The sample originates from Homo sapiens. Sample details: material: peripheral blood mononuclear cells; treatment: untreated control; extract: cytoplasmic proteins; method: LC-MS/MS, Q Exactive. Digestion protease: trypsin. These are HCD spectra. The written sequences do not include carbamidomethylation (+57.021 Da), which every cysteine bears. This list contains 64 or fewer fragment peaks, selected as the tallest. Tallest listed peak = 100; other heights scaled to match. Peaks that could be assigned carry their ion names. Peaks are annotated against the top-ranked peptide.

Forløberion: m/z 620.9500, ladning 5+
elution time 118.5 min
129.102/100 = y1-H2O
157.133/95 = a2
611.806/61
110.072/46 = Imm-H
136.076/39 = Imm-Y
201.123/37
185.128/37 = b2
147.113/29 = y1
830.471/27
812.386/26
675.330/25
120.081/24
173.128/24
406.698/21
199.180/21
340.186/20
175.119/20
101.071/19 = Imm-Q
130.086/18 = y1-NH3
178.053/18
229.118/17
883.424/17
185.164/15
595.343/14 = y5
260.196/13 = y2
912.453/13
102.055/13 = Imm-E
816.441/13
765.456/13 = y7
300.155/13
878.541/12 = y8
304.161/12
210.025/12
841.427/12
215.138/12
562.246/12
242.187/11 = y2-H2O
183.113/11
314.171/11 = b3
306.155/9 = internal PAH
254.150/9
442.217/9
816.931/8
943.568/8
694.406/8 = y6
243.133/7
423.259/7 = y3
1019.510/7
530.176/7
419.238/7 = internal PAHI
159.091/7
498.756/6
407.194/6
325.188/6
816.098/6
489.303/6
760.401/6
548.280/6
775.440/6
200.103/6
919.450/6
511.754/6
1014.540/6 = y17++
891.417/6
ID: ALEVIKPAHILQEKEEQHQLAVTAYLK at M+1
Match confidence: strong, 90%
Modifications: none; Monoisotopic mass: 3098.7128 Da; Intensity explained: 45%; Stretches of unproven order: A1-L2, V4-I10, L11-Q19, T23-A24